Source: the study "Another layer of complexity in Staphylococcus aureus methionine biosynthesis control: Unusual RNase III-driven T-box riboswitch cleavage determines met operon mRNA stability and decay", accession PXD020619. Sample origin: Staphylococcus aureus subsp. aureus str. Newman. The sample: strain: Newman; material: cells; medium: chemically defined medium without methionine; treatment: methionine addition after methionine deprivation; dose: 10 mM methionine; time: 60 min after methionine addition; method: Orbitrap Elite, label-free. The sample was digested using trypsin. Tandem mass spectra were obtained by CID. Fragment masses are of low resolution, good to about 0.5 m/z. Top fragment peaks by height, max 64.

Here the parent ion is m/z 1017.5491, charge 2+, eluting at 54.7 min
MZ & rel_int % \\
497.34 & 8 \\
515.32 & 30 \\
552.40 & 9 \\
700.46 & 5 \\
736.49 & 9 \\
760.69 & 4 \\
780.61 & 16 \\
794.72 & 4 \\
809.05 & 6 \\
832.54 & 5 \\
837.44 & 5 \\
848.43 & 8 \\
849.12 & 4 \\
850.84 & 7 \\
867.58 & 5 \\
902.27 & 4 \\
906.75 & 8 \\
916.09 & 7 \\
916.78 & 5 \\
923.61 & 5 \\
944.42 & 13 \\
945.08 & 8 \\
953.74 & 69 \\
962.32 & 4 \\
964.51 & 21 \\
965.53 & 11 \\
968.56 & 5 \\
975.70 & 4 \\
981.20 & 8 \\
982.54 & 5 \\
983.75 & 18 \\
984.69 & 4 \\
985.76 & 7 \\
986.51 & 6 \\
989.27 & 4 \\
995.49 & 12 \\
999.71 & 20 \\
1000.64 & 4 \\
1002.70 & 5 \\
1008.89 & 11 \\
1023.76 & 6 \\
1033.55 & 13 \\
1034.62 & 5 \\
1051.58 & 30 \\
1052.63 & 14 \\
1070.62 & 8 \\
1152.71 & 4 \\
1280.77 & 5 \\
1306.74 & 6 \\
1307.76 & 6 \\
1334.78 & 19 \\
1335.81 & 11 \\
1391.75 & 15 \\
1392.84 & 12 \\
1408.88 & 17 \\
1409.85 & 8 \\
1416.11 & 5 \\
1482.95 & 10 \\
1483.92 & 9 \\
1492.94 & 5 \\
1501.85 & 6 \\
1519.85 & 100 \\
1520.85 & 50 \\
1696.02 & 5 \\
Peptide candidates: {"[Carbamidomethyl]-APIGRPSPMSPWGKPTLGK": "85%", "other": "15%"}
Monoisotopic mass: 2033.0881 Da
Error: -2.2 ppm
Explained intensity: 66%
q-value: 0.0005
From protein: Large ribosomal subunit protein uL2 (rplB, A6QJ89)
Species: Staphylococcus aureus
Precursor neutral mass: 2033.084 Da
What each peak is: 497.34 = y5-H2O, 515.32 = y5, 552.40 = b5, 700.46 = y7, 736.49 = b7, 848.43 = y16++, 916.09 = b17++, 953.74 = y18++, 964.51 = b9, 965.53 = b9 M+1, 983.75 = y9, 984.69 = y9 M+1, 1008.89 = precursor-H2O++, 1033.55 = b10-H2O, 1051.58 = b10, 1070.62 = y10, 1280.77 = y12-H2O, 1306.74 = a12, 1334.78 = b12, 1335.81 = b12 M+1, 1391.75 = b13, 1392.84 = b13 M+1, 1482.95 = y14, 1483.92 = y14 M+1, 1501.85 = b14-H2O, 1519.85 = b14, 1520.85 = b14 M+1, 1696.02 = y16